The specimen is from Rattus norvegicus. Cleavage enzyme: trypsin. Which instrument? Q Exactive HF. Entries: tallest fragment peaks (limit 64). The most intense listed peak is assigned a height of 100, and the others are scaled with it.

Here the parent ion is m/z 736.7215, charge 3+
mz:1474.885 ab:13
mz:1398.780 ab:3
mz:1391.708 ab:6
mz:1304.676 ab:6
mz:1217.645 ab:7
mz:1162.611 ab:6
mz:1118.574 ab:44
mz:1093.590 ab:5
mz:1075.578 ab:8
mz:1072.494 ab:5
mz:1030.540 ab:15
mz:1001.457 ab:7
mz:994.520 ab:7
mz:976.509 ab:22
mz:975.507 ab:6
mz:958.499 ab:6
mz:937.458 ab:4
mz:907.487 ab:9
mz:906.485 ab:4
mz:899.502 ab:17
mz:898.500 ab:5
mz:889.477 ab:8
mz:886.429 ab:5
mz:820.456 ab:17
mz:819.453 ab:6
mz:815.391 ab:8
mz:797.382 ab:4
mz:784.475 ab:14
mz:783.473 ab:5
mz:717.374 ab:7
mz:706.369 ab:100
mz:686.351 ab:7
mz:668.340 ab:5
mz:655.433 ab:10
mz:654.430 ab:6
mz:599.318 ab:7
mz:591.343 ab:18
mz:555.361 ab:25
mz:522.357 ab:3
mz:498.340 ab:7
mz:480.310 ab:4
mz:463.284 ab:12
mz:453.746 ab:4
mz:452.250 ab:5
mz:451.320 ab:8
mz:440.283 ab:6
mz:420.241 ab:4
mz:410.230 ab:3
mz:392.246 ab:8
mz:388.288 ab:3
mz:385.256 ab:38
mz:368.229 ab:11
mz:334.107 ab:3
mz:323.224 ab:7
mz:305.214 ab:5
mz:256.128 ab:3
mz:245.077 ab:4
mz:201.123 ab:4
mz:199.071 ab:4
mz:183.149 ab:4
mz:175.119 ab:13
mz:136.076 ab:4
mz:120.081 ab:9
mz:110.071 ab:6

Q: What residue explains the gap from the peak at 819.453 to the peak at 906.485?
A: With a residue mass of 87.032, serine (S) matches the gap of 87.032.

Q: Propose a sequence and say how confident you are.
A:
  (tmtpro)-SAQDLSSVSMDEVGIPLR	confident

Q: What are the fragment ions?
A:
- 175.119: y(1)
- 201.123: internal LS
- 245.077: internal DE
- 305.214: tag ion
- 334.107: internal SMD
- 368.229: y(3)-NH3
- 385.256: y(3)
- 392.246: b(1)
- 463.284: b(2)
- 498.340: y(4)
- 555.361: y(5)
- 591.343: b(3)
- 599.318: y(11)-H2O++
- 654.430: y(6)
- 686.351: y(13)-H2O++
- 706.369: b(4)
- 783.473: y(7)
- 819.453: b(5)
- 898.500: y(8)
- 906.485: b(6)
- 975.507: b(7)-H2O

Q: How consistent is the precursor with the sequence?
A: Calculation gives m/z 736.7216, hence an error of -0.1 ppm.

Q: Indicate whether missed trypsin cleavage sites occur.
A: None present.